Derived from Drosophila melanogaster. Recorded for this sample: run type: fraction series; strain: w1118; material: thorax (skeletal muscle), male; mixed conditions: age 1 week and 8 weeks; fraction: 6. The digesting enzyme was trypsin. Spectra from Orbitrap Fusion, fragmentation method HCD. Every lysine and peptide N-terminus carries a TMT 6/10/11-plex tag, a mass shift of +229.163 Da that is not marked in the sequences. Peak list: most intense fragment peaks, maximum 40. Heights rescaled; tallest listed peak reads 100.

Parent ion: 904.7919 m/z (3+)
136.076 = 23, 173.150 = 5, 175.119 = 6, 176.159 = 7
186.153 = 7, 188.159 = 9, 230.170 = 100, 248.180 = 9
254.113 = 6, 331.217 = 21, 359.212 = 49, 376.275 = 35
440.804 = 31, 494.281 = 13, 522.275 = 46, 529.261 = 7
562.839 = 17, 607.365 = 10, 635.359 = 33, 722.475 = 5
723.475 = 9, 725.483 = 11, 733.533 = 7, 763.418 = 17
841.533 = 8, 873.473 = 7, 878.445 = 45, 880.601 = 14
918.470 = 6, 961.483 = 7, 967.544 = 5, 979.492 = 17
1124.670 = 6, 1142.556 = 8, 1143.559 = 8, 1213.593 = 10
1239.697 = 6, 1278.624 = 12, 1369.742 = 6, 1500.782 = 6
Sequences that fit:
* EYLQDTYAMEDEDFKK, probability 0.99
Chemical formula: C113[13C]12H189N22[15N]3O39S | Monoisotopic mass: 2711.3609 Da | Intensity explained: 80% | Bond coverage: 13 of 15 | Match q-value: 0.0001 | From protein: Reticulocalbin-3 (CG9112, Q7K1W8) | Position in protein: 150-165 | Precursor neutral mass: 2711.354 Da | Residues the ladder does not order: M9-E10, E12-D13
Labelled peaks: 136.08 = Y immonium, 230.17 = whole tag, 331.22 = a1, 359.21 = b1, 376.28 = y1, 440.80 = y3 2+, 494.28 = a2, 522.28 = b2, 562.84 = y5 2+, 607.37 = a3, 635.36 = b3, 733.53 = y2, 763.42 = b4, 878.45 = b5, 880.60 = y3, 961.48 = b6-H2O, 979.49 = b6, 1124.67 = y5, 1142.56 = b7, 1143.56 = b7 M+1, 1213.59 = b8, 1239.70 = y6